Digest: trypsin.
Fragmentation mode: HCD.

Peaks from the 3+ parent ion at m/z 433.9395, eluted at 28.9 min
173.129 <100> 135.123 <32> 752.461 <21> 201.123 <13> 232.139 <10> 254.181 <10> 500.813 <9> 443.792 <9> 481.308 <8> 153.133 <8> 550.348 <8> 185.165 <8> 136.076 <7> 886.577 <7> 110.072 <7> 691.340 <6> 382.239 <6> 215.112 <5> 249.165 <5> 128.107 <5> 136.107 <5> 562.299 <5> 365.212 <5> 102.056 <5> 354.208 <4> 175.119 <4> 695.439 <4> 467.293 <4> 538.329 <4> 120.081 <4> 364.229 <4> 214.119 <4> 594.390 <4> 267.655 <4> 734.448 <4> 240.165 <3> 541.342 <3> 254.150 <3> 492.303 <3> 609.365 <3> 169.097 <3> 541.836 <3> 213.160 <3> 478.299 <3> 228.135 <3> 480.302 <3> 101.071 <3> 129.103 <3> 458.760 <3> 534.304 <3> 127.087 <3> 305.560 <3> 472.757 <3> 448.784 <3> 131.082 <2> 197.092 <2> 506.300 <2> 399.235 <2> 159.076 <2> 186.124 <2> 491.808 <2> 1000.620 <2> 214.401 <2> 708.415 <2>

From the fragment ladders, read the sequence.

The precursor is at m/z 433.9395, its charge is 3+, and its neutral mass is 1298.797 Da.

y ions, from the C-terminus, starting at water plus a proton (19.018):
y1 153.133: +134.115 = K(+6.02)
y2 254.181: +101.048 = T
y3 382.239: +128.058 = Q
y4 481.308: +99.069 = V
y5 594.390: +113.082 = L/I
y6 695.439: +101.049 = T
y7 752.461: +57.022 = G
y8 886.577: +134.116 = K(+6.02)
y9 1000.620: +114.043 = N
What remains between the final y ion and the whole peptide (MH+)? 299.18 = an open gap

That gives [gap 299.18]NK(+6)GTLVQTK(+6); these steps do not settle the rest. L stands for leucine or isoleucine, which have the same mass.

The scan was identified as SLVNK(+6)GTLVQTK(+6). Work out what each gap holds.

299.18: SLV, 299.185 by calculation
Calculated mass 1298.796 Da; observed 1298.797 Da.

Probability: 0.99
Ion assignments: 101.07 Imm-Q; 131.08 int(GT-CO); 135.12 y1-H2O; 136.11 y1-NH3; 153.13 y1; 159.08 int(GT); 173.13 a2; 185.17 int(LV-CO); 186.12 int(VN-CO); 201.12 b2; 213.16 int(LV); 214.12 int(VN); 228.14 int(VQ); 249.17 int(NK(+6)); 254.18 y2; 364.23 y3-H2O; 365.21 y3-NH3; 382.24 y3; 443.79 y8++; 481.31 y4; 491.81 y9-H2O++; 492.30 y9-NH3++; 500.81 y9++; 541.34 y10-H2O++; 541.84 y10-NH3++; 550.35 y10++; 594.39 y5; 695.44 y6; 734.45 y7-H2O; 752.46 y7; 886.58 y8; 1000.62 y9